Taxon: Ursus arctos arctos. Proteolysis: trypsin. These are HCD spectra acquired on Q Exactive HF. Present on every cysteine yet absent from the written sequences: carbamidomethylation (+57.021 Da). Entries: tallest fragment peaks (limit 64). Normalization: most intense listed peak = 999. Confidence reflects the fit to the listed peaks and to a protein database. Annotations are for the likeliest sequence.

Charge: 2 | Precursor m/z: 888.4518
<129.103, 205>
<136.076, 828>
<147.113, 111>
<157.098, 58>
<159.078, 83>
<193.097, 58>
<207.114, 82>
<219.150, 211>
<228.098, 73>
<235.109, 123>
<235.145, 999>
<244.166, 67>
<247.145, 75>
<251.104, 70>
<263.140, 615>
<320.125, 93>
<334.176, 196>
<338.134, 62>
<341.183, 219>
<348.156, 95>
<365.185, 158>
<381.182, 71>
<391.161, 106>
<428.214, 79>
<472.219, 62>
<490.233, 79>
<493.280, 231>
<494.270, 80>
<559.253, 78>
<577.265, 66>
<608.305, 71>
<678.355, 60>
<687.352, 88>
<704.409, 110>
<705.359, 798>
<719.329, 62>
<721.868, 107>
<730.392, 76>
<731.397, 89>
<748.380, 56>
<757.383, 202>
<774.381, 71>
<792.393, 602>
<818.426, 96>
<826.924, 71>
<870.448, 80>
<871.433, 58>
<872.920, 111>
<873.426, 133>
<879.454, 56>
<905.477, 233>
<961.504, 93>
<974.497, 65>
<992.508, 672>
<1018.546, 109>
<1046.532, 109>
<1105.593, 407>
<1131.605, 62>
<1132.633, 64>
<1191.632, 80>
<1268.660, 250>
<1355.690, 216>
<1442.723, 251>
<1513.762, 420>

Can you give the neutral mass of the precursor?
1774.889 Da [(m/z − 1.00728) × 2].

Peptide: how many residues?
Residue count: 15.

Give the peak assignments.
147.113 is y1, 365.185 is y2, 493.280 is y3, 608.305 is y4, 705.359 is y5, 792.393 is y6, 905.477 is y7, 992.508 is y8, 1105.593 is y9, 1268.660 is y10, 1355.690 is y11, 678.355 is y11 2+, 1442.723 is y12, 721.868 is y12 2+, 1513.762 is y13, 757.383 is y13 2+, 263.140 is b2, 334.176 is b3, 129.103 is y1-H2O, 348.156 is y2-NH3, 687.352 is y5-H2O, 774.381 is y6-H2O, 974.497 is y8-H2O, 748.380 is y13-H2O 2+, 490.233 is b5-H2O, 235.145 is a2, 159.078 is int. AS, 251.104 is int. SY, 320.125 is int. SSY-H2O, 338.134 is int. SSY, 341.183 is int. PDK, 428.214 is int. SPDK, 559.253 is int. PDKW[Dioxidation], 136.076 is immonium Y

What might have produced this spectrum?
YVASSYLSLSPDKW[Dioxidation]K 0.90